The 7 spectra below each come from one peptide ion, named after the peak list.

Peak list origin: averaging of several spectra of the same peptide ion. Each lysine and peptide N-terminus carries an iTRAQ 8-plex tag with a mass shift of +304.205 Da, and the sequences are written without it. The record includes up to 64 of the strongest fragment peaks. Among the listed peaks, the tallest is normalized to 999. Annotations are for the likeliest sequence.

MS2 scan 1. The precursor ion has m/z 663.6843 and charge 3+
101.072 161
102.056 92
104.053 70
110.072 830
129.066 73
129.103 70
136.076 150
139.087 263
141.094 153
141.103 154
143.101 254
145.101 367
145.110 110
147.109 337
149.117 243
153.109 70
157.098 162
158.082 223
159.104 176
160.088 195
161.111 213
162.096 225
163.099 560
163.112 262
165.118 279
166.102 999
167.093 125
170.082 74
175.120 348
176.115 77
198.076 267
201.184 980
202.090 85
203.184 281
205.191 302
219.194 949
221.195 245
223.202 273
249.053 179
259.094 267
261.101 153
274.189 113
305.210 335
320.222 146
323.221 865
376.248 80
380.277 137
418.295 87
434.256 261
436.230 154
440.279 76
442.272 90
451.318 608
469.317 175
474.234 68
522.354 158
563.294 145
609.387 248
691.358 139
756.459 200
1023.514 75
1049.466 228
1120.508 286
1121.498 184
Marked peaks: y(1) at 451.318 | y(2) at 522.354 | y(3) at 609.387 | y(4) at 756.459 | b(1) at 434.256 | b(2) at 563.294 | b(3) at 691.358 | b(6) at 1049.466 | b(7) at 1120.508 | immonium Q at 101.072 | immonium E at 102.056 | cleaved tag at 305.210 | b(7) isotope at 1121.498
Interpretation: EEQQDN(deam)AIFSAK (90%)
Protein: 2,3-bisphosphoglycerate-independent phosphoglycerate mutase (gpmI, P37689) | Protein's organism: Escherichia coli

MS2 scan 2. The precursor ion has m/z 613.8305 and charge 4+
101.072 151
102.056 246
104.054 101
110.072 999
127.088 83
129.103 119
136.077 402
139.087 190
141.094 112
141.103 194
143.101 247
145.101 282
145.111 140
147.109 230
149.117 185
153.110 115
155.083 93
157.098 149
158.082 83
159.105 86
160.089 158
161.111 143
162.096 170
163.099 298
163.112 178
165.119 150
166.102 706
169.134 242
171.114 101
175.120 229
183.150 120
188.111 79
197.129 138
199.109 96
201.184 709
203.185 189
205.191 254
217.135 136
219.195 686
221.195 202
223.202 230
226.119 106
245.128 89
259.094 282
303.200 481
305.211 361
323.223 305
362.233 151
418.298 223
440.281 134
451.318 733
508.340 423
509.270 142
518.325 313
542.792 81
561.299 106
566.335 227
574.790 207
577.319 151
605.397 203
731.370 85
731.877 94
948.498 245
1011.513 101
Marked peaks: y(1) at 451.318 | y(2) at 508.340 | y(3) at 605.397 | y(3)^2 at 303.200 | b(1) at 362.233 | b(2) at 509.270 | b(6) at 1011.513 | b(7)^2 at 574.790 | b(10)^2 at 731.370 | immonium E at 102.056 | immonium M at 104.054 | immonium H at 110.072 | immonium Y at 136.077 | cleaved tag at 305.211 | b(10)^2 isotope at 731.877
Interpretation: GM(ox)PLYEHIAELN(deam)GTPGK (99%)
Protein: Enolase (eno, P0A6P9) | Protein's organism: Escherichia coli

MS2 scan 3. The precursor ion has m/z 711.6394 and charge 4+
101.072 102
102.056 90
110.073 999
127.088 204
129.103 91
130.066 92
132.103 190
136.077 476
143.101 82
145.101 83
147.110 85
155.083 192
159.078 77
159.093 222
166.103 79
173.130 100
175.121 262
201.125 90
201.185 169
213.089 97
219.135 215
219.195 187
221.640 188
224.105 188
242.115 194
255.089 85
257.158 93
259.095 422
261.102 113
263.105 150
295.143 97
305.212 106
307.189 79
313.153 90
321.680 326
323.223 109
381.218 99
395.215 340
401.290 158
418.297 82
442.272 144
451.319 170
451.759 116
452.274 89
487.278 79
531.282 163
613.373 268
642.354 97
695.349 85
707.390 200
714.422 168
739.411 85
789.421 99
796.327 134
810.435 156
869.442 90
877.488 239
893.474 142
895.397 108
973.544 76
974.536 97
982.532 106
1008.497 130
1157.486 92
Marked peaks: y(1) at 132.103 | y(2) at 219.135 | y(6) at 531.282 | b(1) at 442.272 | b(1)^2 at 221.640 | b(2)^2 at 257.158 | b(3) at 642.354 | b(3)^2 at 321.680 | b(4) at 789.421 | b(4)^2 at 395.215 | b(5)^2 at 451.759 | b(6) at 973.544 | b(6)^2 at 487.278 | b(13)^2 at 869.442 | b(15)^2 at 982.532 | y(2)-H2O at 201.125 | prec-NH3^4 at 707.390 | int. PGS-H2O at 224.105 | int. PGS at 242.115 | int. PGSA at 313.153 | immonium Q at 101.072 | immonium E at 102.056 | immonium H at 110.073 | cleaved tag at 305.212
Interpretation: HAEFLAQDDGVIHLLHVLPGSASL (90%)
Protein: Universal stress protein UP12 (uspG, P39177) | Protein's organism: Escherichia coli

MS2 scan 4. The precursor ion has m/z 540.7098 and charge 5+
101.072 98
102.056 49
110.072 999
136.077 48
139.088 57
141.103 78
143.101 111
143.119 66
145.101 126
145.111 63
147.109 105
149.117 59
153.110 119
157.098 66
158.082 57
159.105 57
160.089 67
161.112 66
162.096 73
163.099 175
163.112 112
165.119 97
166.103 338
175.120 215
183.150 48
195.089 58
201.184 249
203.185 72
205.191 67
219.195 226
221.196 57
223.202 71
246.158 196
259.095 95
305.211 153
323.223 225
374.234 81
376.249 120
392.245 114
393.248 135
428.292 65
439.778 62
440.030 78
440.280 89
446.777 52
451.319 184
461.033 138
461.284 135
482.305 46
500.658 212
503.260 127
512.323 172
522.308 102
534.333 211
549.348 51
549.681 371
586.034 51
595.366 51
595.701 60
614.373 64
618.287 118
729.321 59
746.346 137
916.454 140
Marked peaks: y(1) at 175.120 | y(2) at 246.158 | y(4) at 503.260 | y(5) at 618.287 | y(6) at 746.346 | y(8) at 916.454 | b(1) at 376.249 | b(3)^2 at 323.223 | b(5)^2 at 428.292 | b(7)^2 at 534.333 | b(8)^3 at 500.658 | b(9)^3 at 549.681 | b(10)^3 at 595.366 | b(11)^3 at 614.373 | y(6)-NH3 at 729.321 | int. HG at 195.089 | immonium Q at 101.072 | immonium E at 102.056 | immonium H at 110.072 | cleaved tag at 305.211 | b(10)^3 isotope at 595.701
Interpretation: ALRPLPDKFHGLQDQEAR (99%)
Protein: Lysine--tRNA ligase (lysS, P0A8N3) | Protein's organism: Escherichia coli

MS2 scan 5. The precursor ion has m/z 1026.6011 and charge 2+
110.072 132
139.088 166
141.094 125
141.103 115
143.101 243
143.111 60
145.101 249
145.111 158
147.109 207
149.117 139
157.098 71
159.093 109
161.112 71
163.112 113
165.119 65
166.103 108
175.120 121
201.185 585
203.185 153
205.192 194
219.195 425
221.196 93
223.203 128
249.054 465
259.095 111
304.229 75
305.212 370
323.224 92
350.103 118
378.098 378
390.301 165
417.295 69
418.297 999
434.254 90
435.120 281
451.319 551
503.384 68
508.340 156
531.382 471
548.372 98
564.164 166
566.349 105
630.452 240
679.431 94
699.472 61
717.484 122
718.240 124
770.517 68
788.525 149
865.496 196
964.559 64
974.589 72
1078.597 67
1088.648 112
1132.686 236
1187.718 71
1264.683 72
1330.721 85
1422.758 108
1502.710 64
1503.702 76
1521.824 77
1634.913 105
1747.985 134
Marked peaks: y(1) at 451.319 | y(2) at 566.349 | y(3) at 679.431 | y(5) at 865.496 | y(6) at 964.559 | y(7) at 1078.597 | y(8) at 1264.683 | y(10) at 1422.758 | y(11) at 1521.824 | y(12) at 1634.913 | b(1) at 418.297 | b(2) at 531.382 | b(3) at 630.452 | b(4) at 717.484 | b(5) at 788.525 | b(6) at 974.589 | b(7) at 1088.648 | b(8) at 1187.718 | b(4)-H2O at 699.472 | b(5)-H2O at 770.517 | a(1) at 390.301 | a(2) at 503.384 | immonium W at 159.093 | cleaved tag at 305.212
Interpretation: IIVSAWNVGELDK (99%)
Protein: Thymidylate synthase (thyA, P0A884) | Protein's organism: Escherichia coli

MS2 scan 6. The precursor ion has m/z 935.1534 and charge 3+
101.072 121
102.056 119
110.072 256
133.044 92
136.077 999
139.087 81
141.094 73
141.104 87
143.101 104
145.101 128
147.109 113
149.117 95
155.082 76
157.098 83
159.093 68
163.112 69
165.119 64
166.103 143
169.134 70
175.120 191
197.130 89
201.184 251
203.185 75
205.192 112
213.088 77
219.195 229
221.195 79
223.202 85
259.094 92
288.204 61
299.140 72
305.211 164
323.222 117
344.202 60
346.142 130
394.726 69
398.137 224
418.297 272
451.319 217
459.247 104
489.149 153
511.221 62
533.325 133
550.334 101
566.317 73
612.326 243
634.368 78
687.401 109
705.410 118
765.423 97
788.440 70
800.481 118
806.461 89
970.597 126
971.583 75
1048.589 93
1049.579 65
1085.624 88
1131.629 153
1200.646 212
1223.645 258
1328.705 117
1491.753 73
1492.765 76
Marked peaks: y(1) at 175.120 | y(2) at 288.204 | y(4) at 550.334 | y(5) at 687.401 | y(5)^2 at 344.202 | y(6) at 800.481 | y(8) at 970.597 | y(9) at 1085.624 | y(10) at 1200.646 | y(11) at 1328.705 | y(12) at 1491.753 | b(1) at 418.297 | b(2) at 533.325 | b(3) at 634.368 | b(4) at 705.410 | b(5) at 806.461 | b(7) at 1048.589 | b(5)-H2O at 788.440 | b(8)-H2O at 1131.629 | immonium Q at 101.072 | immonium E at 102.056 | immonium H at 110.072 | immonium Y at 136.077 | cleaved tag at 305.211 | b(7) isotope at 1049.579 | y(12) isotope at 1492.765
Interpretation: IDTATELTYYQN(deam)DGILHYVIR (99%)
Protein: Aconitate hydratase A (acnA, P25516) | Protein's organism: Escherichia coli

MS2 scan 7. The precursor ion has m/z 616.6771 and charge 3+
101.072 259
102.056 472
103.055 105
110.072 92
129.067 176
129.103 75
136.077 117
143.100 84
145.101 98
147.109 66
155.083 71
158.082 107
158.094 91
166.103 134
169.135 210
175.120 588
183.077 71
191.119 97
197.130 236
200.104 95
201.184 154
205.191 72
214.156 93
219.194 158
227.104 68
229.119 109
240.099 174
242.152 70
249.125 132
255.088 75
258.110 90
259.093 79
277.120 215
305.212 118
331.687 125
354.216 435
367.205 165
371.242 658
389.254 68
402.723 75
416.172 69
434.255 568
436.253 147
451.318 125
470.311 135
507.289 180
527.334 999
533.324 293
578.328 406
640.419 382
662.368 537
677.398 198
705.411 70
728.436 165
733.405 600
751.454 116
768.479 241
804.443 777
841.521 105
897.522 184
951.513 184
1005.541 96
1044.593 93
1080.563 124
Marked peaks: y(1) at 175.120 | y(3) at 371.242 | y(4) at 470.311 | y(5) at 527.334 | y(6) at 640.419 | y(7) at 768.479 | y(8) at 897.522 | y(9) at 1044.593 | b(1) at 434.255 | b(2) at 533.324 | b(3) at 662.368 | b(4) at 733.405 | b(5) at 804.443 | b(6) at 951.513 | b(7) at 1080.563 | y(1)-NH3 at 158.094 | y(3)-NH3 at 354.216 | y(7)-NH3 at 751.454 | a(4) at 705.411 | int. VP-CO at 169.135 | int. VP at 197.130 | int. QL-CO at 214.156 | int. VE at 229.119 | int. EQ-H2O at 240.099 | int. QL at 242.152 | int. FE-CO at 249.125 | int. EQ at 258.110 | int. FE at 277.120 | immonium Q at 101.072 | immonium E at 102.056 | cleaved tag at 305.212
Interpretation: EVEAAFEQLGVPVR (99%)
Protein: Iron-sulfur cluster assembly protein SufB (sufB, P77522) | Protein's organism: Escherichia coli

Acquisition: The sample was prepared from Escherichia coli. Dissociation method: HCD.